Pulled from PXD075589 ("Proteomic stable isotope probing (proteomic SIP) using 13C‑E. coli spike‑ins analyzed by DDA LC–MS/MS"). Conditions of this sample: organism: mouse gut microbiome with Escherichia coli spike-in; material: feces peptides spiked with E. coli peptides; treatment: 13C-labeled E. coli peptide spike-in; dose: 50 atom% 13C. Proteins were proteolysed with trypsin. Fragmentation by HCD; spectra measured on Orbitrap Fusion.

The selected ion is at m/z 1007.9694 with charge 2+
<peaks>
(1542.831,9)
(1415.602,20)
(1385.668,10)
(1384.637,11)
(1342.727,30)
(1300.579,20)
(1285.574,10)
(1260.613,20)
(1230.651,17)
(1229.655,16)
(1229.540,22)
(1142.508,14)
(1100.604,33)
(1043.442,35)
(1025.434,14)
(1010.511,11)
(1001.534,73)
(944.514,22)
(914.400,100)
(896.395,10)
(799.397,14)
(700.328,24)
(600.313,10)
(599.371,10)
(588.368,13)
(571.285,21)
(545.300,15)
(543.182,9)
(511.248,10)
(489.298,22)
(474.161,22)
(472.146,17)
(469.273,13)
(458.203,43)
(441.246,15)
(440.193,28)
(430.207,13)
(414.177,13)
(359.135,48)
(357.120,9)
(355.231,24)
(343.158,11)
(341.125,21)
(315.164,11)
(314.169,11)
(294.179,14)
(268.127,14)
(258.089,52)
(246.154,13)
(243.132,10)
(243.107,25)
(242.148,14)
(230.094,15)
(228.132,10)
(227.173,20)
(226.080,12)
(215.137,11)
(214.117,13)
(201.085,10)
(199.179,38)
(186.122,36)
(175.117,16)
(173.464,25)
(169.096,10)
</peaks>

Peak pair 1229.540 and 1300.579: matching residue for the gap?
Spacing 71.039 -> alanine (A), residue mass 71.037.

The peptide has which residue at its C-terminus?
Lysine (K)

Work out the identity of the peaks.
914.400 y7, 359.135 internal PC(cam)T, 199.179 a2, 1043.442 y8, 355.231 b3, 1229.540 y10, 474.161 internal PC(cam)TD, 341.125 internal PC(cam)T-H2O, 1300.579 y11, 1415.602 y12, 227.173 b2, 441.246 y3, 1142.508 y9, 294.179 y2, 1025.434 y8-H2O, 469.273 b4, 896.395 y7-H2O, 600.313 b5

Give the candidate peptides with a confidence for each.
LIQNMDASVEPC(cam)TDFFK
Reliability: 99%
Could also be: none found
Apparently also in the isolation window: NVPC(cam)TVIEVGPC(cam)VVTQIK [z=2] - 214.117 b2, 489.298 y4, 588.368 y5, 944.514 y8, 1001.534 y9, 1100.604 y10, 1342.727 y12